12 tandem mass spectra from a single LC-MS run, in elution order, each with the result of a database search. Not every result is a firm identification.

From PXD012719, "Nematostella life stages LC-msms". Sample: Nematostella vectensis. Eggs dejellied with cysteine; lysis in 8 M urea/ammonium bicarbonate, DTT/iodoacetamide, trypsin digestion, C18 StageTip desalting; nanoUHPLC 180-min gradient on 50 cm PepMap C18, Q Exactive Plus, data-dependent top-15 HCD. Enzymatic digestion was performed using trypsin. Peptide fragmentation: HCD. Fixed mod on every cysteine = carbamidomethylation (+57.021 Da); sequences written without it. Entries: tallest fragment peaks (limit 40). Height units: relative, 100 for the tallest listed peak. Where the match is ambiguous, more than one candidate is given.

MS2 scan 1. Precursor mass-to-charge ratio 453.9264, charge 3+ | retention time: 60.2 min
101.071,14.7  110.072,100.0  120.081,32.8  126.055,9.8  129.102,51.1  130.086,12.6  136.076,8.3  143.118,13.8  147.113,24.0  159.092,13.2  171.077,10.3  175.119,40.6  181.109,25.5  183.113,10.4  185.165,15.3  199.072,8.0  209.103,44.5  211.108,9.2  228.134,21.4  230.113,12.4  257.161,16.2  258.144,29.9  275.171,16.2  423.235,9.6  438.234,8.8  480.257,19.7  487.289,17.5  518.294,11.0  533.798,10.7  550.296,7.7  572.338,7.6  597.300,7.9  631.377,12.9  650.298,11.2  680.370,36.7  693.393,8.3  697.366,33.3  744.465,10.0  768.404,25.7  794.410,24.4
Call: QSGLTQLLKDQK via the M+1 peak (prob. 0.99)
Bonds covered: 7 of 11
Source protein: Oligomycin sensitivity conferral protein (NEMVEDRAFT_v1g94346, A7RV43)
Location: 89-100
Identified fragments:
- a1, 101.071
- y1-H2O, 129.102
- y1-NH3, 130.086
- y1, 147.113
- b2-NH3, 199.072
- y2-H2O, 257.161
- y2-NH3, 258.144
- y2, 275.171
- y8++, 487.289
- y4, 518.294
- b10-H2O++, 533.798
- y10++, 572.338
- b6-H2O, 597.300
- y5, 631.377
- y6, 744.465

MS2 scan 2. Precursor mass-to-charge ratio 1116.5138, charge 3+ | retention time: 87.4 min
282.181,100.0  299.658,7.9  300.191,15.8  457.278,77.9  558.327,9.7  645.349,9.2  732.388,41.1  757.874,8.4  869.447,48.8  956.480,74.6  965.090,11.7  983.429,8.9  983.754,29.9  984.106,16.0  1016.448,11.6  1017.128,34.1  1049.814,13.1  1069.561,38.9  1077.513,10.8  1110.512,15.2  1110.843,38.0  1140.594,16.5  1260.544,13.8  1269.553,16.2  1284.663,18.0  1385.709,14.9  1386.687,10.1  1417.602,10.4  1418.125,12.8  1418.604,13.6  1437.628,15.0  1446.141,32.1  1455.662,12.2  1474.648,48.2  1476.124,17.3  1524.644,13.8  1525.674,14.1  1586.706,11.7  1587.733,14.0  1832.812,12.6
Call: VTVVGGPQAHCWYMMDETGSALSHSSTPNVK via the M+1 peak (prob. 0.99)
Bonds covered: 18 of 30
Source protein: CS domain-containing protein (NEMVEDRAFT_v1g245344, A7SHP9)
Location: 362-392
Identified fragments:
- b3-H2O, 282.181
- b3, 300.191
- y4, 457.278
- y5, 558.327
- y6, 645.349
- y7, 732.388
- y15++, 757.874
- y8, 869.447
- y9, 956.480
- y28+++, 1016.448
- y10, 1069.561
- p-NH3+++, 1110.512
- p-NH3+++ isotope, 1110.843
- y11, 1140.594
- y22-H2O++, 1260.544
- y22++, 1269.553
- y13, 1284.663
- y14, 1385.709
- y25++, 1417.602
- y26-NH3++, 1437.628
- y26++, 1446.141
- b13, 1455.662
- y27++, 1474.648
- b14, 1586.706
- b16, 1832.812

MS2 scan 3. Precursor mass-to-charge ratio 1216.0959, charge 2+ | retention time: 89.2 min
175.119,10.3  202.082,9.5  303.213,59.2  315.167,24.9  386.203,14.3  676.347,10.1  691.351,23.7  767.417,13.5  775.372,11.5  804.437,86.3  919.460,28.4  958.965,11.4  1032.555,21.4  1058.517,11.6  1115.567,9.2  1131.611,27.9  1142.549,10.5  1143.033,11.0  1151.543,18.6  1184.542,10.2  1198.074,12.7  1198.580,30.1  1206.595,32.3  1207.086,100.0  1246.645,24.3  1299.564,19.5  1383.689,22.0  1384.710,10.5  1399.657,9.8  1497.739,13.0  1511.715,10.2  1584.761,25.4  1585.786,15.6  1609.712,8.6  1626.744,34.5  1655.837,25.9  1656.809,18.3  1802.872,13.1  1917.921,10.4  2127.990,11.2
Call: NSLAQNFASNHDVLDLCIDRK via the M+1 peak (prob. 0.99)
Bonds covered: 17 of 20
Source protein: Bleomycin hydrolase (NEMVEDRAFT_v1g86594, A7RM23)
Location: 28-48
Identified fragments:
- b2, 202.082
- y2, 303.213
- b3, 315.167
- b4, 386.203
- y5, 691.351
- b7, 775.372
- y6, 804.437
- y7, 919.460
- y16++, 958.965
- y8, 1032.555
- y18++, 1058.517
- y9, 1131.611
- b20++, 1142.549
- b11, 1184.542
- p-H2O++, 1206.595
- p-NH3++, 1207.086
- y10, 1246.645
- b12, 1299.564
- y11, 1383.689
- y12, 1497.739
- b14, 1511.715
- y13, 1584.761
- b15-NH3, 1609.712
- b15, 1626.744
- y14, 1655.837
- y15, 1802.872
- b19, 2127.990

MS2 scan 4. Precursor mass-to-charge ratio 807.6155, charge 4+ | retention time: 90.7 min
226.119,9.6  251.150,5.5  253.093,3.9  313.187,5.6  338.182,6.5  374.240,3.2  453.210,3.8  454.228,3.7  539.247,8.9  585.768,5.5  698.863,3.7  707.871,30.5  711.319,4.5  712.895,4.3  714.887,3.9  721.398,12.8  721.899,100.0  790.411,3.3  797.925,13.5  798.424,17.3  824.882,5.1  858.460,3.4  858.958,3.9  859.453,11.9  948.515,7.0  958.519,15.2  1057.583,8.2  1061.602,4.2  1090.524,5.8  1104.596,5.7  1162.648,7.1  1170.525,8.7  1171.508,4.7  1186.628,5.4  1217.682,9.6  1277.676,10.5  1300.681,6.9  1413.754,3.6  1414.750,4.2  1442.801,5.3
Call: LHDIMENIHGTCVQYGTSPDGDYVDYVK via the M+1 peak (prob. 0.60)
Identified fragments:
- b2, 251.150
- a3, 338.182
- y10++, 585.768
- b12++, 711.319
- b14++, 824.882
- y10, 1170.525

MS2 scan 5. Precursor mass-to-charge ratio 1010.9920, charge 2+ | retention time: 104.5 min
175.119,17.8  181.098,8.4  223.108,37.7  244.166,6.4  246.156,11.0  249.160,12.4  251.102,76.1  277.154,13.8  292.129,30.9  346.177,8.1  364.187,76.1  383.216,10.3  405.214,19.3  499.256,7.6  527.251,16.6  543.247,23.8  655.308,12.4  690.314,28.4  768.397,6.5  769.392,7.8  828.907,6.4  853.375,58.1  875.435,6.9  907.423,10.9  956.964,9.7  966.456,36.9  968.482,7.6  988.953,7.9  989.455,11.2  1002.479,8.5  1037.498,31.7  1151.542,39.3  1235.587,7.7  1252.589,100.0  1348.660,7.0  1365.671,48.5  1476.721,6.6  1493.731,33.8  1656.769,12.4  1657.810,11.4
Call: SYLYQITNAIYFCHAR via the M+1 peak (prob. 0.99)
Bonds covered: 14 of 15
Source protein: Protein kinase domain-containing protein (NEMVEDRAFT_v1g228964, A7RXS1)
Location: 106-121
Identified fragments:
- y1, 175.119
- a2, 223.108
- y2, 246.156
- int. YL-CO, 249.160
- b2, 251.102
- int. YL, 277.154
- int. YQ, 292.129
- b3-H2O, 346.177
- b3, 364.187
- y3, 383.216
- int. LYQ, 405.214
- a4, 499.256
- b4, 527.251
- y4, 543.247
- b5, 655.308
- y5, 690.314
- b6, 768.397
- y13++, 828.907
- y6, 853.375
- y7, 966.456
- y8, 1037.498
- y9, 1151.542
- y10, 1252.589
- y11, 1365.671
- y12, 1493.731

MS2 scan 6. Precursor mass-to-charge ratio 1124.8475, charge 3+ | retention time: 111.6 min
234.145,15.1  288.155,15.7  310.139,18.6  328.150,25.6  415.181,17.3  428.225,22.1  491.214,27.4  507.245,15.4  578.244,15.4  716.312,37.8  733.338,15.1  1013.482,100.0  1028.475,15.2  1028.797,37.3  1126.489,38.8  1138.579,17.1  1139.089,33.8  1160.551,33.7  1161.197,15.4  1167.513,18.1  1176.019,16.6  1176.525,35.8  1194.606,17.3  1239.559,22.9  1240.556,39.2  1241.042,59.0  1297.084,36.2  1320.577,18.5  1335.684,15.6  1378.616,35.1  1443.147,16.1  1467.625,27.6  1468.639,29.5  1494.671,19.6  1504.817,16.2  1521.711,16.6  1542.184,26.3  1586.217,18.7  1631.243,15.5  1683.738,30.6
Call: SLSPTEYIEVGTCHITDFCFPTVCQHGSK via the M+2 peak (prob. 0.99)
Bonds covered: 13 of 28
Source protein: Neurexin-4 (NEMVEDRAFT_v1g240263, A7RRW5)
Location: 393-421
Identified fragments:
- y2, 234.145
- b3, 288.155
- int. PTE-H2O, 310.139
- int. PTE, 328.150
- int. SPTE, 415.181
- y4, 428.225
- int. PTEY, 491.214
- y9++, 507.245
- y6, 716.312
- int. PTEYIE, 733.338
- y9, 1013.482
- y19++, 1126.489
- y10, 1160.551
- y20-NH3++, 1167.513
- y20++, 1176.019
- y20++ isotope, 1176.525
- y22++, 1297.084
- y11, 1320.577
- y23++, 1378.616
- y24++, 1443.147
- y26++, 1542.184
- y14, 1683.738

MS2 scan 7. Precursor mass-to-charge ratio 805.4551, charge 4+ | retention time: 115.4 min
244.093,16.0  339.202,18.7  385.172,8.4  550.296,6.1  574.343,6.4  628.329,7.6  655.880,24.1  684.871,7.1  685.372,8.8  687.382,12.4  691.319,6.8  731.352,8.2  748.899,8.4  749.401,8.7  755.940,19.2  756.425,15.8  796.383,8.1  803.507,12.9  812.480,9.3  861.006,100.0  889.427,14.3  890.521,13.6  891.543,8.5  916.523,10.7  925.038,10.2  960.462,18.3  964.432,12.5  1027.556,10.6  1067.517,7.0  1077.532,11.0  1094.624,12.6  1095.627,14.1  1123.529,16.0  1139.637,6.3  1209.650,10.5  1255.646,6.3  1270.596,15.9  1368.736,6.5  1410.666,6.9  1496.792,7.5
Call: KVFTLDHVSPMLQPLSLPQGLTVAEALRR via the M+2 peak (prob. 0.90)
Bonds covered: 7 of 28
Source protein: Phosphoribosylformylglycinamidine synthase (NEMVEDRAFT_v1g79992, A7RFF5)
Location: 659-687
Identified fragments:
- int. LQP, 339.202
- y16+++, 574.343
- b11++, 628.329
- y12++, 655.880
- b12++, 684.871
- b12++ isotope, 685.372
- b13++, 748.899
- b13++ isotope, 749.401
- y14++, 755.940
- y15++, 812.480
- y16++, 861.006
- y17-NH3++, 916.523
- y17++, 925.038
- b9, 1027.556
- y20++, 1095.627
- b11, 1255.646
- b12, 1368.736
- b13, 1496.792

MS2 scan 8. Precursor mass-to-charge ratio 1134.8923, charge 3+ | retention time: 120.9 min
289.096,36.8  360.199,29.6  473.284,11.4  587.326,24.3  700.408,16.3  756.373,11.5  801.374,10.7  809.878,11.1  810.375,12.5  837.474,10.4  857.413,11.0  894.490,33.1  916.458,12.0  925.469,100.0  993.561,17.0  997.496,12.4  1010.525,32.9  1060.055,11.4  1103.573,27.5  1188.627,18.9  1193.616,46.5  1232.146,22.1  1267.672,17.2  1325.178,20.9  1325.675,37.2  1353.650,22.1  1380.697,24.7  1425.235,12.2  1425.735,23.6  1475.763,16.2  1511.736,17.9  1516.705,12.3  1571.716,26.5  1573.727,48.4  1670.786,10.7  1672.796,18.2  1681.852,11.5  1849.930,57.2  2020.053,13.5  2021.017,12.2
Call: GCAYTSLDASGLSVGLPAGLMGNSEVGHLNIGAGR via the M+1 peak (prob. 0.99)
Bonds covered: 21 of 34
Identified fragments:
- b3, 289.096
- y4, 360.199
- y5, 473.284
- y6, 587.326
- y7, 700.408
- y15++, 756.373
- y8, 837.474
- y9, 894.490
- y19-H2O++, 916.458
- y19++, 925.469
- y10, 993.561
- y21++, 1010.525
- y22++, 1060.055
- y23++, 1103.573
- y25++, 1188.627
- y26++, 1232.146
- y27++, 1267.672
- y28++, 1325.178
- y28++ isotope, 1325.675
- y14, 1380.697
- y30++, 1425.235
- y30++ isotope, 1425.735
- y31++, 1475.763
- y15, 1511.736
- y17, 1681.852
- y19, 1849.930
- y21, 2020.053

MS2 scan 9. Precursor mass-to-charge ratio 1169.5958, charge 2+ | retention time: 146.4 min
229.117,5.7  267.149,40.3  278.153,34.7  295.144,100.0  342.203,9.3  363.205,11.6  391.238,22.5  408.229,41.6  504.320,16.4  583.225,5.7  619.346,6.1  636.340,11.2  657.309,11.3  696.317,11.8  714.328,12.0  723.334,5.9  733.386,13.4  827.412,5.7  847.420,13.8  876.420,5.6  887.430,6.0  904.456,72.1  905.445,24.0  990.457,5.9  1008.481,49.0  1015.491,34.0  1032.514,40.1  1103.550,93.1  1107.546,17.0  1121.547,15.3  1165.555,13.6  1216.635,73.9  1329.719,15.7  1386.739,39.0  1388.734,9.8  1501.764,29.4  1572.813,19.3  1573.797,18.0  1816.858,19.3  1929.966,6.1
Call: FFILDEADGLLAQGNNDLIMK via the M+1 peak (prob. 0.99)
Bonds covered: 18 of 20
Source protein: ATP-dependent RNA helicase (NEMVEDRAFT_v1g199320, A7RMK9)
Location: 380-400
Identified fragments:
- int. LD, 229.117
- a2, 267.149
- y2, 278.153
- b2, 295.144
- int. ILD, 342.203
- y3, 391.238
- b3, 408.229
- y4, 504.320
- y5, 619.346
- b5, 636.340
- y6, 733.386
- y7, 847.420
- y8-NH3, 887.430
- y8, 904.456
- b9-H2O, 990.457
- b9, 1008.481
- y9-NH3, 1015.491
- y9, 1032.514
- y10, 1103.550
- b10, 1121.547
- y11, 1216.635
- y12, 1329.719
- y13, 1386.739
- y14, 1501.764
- y15, 1572.813
- y17, 1816.858
- y18, 1929.966

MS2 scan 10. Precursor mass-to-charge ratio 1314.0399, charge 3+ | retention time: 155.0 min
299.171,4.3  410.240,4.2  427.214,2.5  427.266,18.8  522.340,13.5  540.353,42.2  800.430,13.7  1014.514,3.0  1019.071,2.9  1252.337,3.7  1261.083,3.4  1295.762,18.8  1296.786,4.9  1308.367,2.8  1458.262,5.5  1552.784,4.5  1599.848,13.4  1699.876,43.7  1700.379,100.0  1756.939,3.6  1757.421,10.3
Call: LANKIPVVSVIAIMGTTEESAVDPLTDILELRNEMR via the M+2 peak (prob. 0.60)
Identified fragments:
- b3, 299.171
- b4-NH3, 410.240
- b4, 427.266
- b5-H2O, 522.340
- b5, 540.353
- y13++, 800.430
- y13, 1599.848
- y31++, 1699.876
- y31++ isotope, 1700.379

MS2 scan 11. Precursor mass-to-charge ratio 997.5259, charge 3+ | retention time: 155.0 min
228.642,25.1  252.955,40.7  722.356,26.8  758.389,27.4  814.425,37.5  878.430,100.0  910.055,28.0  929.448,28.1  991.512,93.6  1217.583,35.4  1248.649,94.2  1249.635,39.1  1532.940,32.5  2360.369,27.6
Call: LKEGTGIDWATAEALALGSLLYQGFHAR via the M+2 peak (prob. 0.60)
Identified fragments:
- b14++, 722.356
- b8, 814.425
- y7, 878.430
- y8, 991.512
- y11, 1248.649

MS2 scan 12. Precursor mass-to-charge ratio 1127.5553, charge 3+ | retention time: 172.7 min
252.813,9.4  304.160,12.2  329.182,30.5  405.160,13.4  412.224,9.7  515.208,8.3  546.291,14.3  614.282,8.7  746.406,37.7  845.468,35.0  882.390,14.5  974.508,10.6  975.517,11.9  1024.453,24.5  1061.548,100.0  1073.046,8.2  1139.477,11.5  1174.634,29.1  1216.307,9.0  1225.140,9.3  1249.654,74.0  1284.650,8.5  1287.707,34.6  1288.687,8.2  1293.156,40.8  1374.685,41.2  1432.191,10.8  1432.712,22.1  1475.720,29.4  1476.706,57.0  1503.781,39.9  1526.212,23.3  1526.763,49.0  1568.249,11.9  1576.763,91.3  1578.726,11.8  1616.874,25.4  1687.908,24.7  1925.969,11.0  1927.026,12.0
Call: VQTTSDYSPQEAFTHAITDLISEVSLLEER via the M+1 peak (prob. 0.99)
Bonds covered: 18 of 29
Source protein: DNA-directed RNA polymerase RBP11-like dimerisation domain-containing protein (NEMVEDRAFT_v1g117224, A7SGE2)
Location: 75-104
Identified fragments:
- y2, 304.160
- b3, 329.182
- int. TTSD, 405.160
- b4-H2O, 412.224
- y4, 546.291
- b6-H2O, 614.282
- y6, 746.406
- y7, 845.468
- b8, 882.390
- y8, 974.508
- y8 isotope, 975.517
- y9, 1061.548
- y10, 1174.634
- y22++, 1249.654
- y23-NH3++, 1284.650
- y11, 1287.707
- y23++, 1293.156
- y24++, 1374.685
- y25++, 1432.191
- y26++, 1475.720
- y13, 1503.781
- y28-NH3++, 1568.249
- y28++, 1576.763
- y14, 1616.874
- y15, 1687.908